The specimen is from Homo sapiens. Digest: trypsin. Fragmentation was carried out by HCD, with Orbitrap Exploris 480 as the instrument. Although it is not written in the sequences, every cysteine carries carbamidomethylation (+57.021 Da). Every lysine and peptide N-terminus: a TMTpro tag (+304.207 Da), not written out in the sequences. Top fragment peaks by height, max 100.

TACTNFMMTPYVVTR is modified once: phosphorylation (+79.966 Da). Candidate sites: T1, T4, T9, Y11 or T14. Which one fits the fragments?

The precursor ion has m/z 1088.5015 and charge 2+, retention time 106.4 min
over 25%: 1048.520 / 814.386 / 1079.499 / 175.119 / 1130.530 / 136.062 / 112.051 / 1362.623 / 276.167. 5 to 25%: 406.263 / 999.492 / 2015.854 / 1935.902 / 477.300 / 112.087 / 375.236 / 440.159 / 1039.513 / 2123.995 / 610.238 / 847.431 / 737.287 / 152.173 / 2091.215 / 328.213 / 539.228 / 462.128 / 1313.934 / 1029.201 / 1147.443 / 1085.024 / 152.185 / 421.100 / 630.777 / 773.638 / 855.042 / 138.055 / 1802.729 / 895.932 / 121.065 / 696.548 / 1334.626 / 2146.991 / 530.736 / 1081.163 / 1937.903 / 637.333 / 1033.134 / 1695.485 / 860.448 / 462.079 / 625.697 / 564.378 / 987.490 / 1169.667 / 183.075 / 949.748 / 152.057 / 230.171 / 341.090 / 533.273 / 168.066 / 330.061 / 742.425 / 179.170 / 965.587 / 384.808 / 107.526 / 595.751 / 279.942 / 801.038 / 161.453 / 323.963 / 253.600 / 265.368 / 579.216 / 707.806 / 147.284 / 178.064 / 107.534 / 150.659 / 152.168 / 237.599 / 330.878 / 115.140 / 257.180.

The modification lies on Y11, hence TACTNFMMTPY[Phospho]VVTR. The assignment to Y11 agrees with y6 at 814.386 and b9 at 1362.623, while the assignment to T9 does not. The fragment evidence, y2 at 276.167 and y3 at 375.236, agrees with Y11 but not with T14. Judged by y6 at 814.386, b7 at 1130.530 and b9 at 1362.623, the fit is to Y11 and not to T4.

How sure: confident
Peak assignments:
112.087	imm. R-17
175.119	y1
276.167	y2
375.236	y3
406.263	b1
440.159	int PY[Phospho]V
477.300	b2
539.228	int PY[Phospho]VV
637.333	b3
814.386	y6
999.492	b6
1039.513	precursor-98^2+
1079.499	precursor-18^2+
1130.530	b7
1334.626	a9
1362.623	b9